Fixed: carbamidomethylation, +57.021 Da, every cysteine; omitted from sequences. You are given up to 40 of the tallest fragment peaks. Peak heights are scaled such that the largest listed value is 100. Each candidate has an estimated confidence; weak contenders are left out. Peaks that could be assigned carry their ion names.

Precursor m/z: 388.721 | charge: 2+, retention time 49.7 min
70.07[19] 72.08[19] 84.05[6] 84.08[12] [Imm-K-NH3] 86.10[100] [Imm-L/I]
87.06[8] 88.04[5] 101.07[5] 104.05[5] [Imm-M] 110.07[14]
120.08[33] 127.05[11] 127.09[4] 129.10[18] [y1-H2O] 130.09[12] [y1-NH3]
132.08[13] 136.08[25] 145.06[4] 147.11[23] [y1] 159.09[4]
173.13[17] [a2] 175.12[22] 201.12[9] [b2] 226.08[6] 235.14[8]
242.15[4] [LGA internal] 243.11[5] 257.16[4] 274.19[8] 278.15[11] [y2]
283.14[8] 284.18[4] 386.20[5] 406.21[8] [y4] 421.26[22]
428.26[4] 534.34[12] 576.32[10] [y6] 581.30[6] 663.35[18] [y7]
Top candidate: LSGLGAMK
Match probability: 0.99
Calculated mass: 775.4262 Da
Explained intensity: 46%
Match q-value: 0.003
From protein: Solute carrier family 12 member 9 (CELE_T04B8.5, O44846)
Measured neutral mass: 775.427 Da
Order taken from the database: G3-L4, G5-A6

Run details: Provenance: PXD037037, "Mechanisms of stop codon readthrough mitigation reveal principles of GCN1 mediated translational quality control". Organisms in this study: Caenorhabditis elegans and Homo sapiens. Enzyme: trypsin. Acquisition: HCD on Q Exactive HF.